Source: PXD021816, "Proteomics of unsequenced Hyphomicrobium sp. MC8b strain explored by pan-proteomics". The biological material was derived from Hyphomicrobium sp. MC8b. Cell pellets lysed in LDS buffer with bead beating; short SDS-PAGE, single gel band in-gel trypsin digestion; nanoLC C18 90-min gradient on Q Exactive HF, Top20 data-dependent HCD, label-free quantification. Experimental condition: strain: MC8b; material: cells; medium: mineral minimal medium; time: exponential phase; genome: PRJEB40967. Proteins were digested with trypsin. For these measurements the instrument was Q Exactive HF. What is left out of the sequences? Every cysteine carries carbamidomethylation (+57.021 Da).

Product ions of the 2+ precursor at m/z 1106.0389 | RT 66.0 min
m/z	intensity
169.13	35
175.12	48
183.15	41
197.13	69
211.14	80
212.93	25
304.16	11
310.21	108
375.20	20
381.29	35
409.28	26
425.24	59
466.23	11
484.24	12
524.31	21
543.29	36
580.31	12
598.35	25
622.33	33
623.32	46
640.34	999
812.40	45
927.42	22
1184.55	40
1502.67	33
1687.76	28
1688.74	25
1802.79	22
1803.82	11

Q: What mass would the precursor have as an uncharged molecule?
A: The value is 2210.063 Da, the product of (m/z − 1.00728) and 2.

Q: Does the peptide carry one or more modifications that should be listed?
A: No modifications to list.

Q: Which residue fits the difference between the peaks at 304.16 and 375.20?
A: The interval measures 71.04 and matches alanine (A), residue mass 71.04.

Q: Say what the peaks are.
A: 175.12 y1 +R | 304.16 y2 +E | 375.20 y3 +A | 543.29 y5 +PA | 640.34 y6 +P | 812.40 y8 +GD | 927.42 y9 +D | 1184.55 y12 +GSI | 1687.76 y17 | 1802.79 y18 +D | 197.13 b2 +VP | 310.21 b3 +L | 409.28 b4 +V | 524.31 b5 +D | 622.33 y6-H2O | 623.32 y6-NH3 | 169.13 a2 | 381.29 a4 | 183.15 internal-PL-CO | 211.14 internal-PL | 425.24 internal-PLVD | 466.23 internal-PPAAE

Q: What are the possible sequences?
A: {"VPLVDGQGNFGSIDGDPPAAER": "high, 99%"}

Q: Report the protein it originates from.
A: DNA gyrase subunit A (gyrA, A0A1I7N2R8, Hyphomicrobium facile), residues 110 to 131; the same sequence is also encoded elsewhere (other genes: 1).

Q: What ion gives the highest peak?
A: Peak at m/z 640.34, assigned y6: the last 6 residues (PPAAER), charge 1+.

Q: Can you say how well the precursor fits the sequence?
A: Error in ppm: +1.3 (calculated m/z 1106.0375).

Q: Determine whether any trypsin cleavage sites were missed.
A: None were missed.